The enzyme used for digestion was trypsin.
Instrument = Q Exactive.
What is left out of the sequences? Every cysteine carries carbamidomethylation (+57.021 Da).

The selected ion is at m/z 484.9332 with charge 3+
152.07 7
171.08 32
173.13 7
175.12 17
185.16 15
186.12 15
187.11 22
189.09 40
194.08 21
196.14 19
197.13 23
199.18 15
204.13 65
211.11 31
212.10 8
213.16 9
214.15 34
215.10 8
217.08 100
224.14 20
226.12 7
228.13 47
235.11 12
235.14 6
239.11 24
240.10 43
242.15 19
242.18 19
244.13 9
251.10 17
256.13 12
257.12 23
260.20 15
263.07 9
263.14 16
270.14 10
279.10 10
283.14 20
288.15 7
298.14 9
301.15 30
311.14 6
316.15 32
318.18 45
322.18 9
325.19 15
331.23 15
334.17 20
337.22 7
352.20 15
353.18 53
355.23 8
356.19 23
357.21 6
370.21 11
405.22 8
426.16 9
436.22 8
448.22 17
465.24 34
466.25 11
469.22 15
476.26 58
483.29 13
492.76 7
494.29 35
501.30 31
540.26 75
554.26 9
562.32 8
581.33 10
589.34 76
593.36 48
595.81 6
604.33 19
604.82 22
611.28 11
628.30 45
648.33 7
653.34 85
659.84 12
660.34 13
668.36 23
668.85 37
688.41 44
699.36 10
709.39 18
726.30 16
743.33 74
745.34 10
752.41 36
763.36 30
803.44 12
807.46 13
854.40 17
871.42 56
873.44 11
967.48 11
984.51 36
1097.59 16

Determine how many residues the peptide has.
Peptide length = 12 residues.

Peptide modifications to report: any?
No, nothing to report.

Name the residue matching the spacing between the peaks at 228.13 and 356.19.
For a gap of 128.06, the match is glutamine (Q), with residue mass 128.06.

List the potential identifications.
VQQLIKDYFNGK
Confidence: very strong, 99%
Runners-up: nothing close

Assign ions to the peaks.
y2-H2O at 186.12, y2-NH3 at 187.11, y2 at 204.13, b2-NH3 at 211.11, b2 at 228.13, y3-NH3 at 301.15, y3 at 318.18, internal QLI at 355.23, b3 at 356.19, internal IKD at 357.21, internal QQL at 370.21, internal DYF at 426.16, y7(2+) at 436.22, y4-NH3 at 448.22, internal QQLI at 483.29, y8(2+) at 492.76, internal KDYF at 554.26, y10-H2O(2+) at 604.33, y10-NH3(2+) at 604.82, y5-NH3 at 611.28, y5 at 628.30, y11-H2O(2+) at 668.36, y11-NH3(2+) at 668.85, y6-NH3 at 726.30, y6 at 743.33, y7-NH3 at 854.40, y7 at 871.42, y8-NH3 at 967.48, y8 at 984.51, y9 at 1097.59

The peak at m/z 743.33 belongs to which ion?
It is y6 at m/z 743.33: the last 6 residues (DYFNGK), charge 1+.

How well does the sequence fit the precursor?
Since the calculated m/z is 484.9330, the error works out to +0.3 ppm.